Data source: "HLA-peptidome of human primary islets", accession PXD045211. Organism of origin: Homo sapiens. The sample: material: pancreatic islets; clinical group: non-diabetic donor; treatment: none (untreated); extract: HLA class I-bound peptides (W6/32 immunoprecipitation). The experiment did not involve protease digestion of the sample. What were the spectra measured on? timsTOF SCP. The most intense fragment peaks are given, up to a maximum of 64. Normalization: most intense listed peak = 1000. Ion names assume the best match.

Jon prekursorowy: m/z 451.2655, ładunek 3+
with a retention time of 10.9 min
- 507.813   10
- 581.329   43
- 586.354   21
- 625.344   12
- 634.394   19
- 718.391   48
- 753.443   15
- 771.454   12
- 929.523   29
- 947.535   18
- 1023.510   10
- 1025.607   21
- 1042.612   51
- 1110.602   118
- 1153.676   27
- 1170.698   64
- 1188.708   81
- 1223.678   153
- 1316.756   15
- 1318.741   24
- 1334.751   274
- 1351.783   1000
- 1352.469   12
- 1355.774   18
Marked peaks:
581.329  y5
634.394  b5
718.391  y6
753.443  b6-H2O
771.454  b6
929.523  b8
947.535  y8
1042.612  b9
1110.602  y9
1153.676  b10-NH3
1170.698  b10
1223.678  y10
1351.783  precursor
Peptide call: KLYTKHGTLKY
Confidence: 99%
Monoisotopic mass: 1350.7660 Da
Error: +6.4 ppm
Cleavages seen: 8 of 10
Neutral mass: 1350.775 Da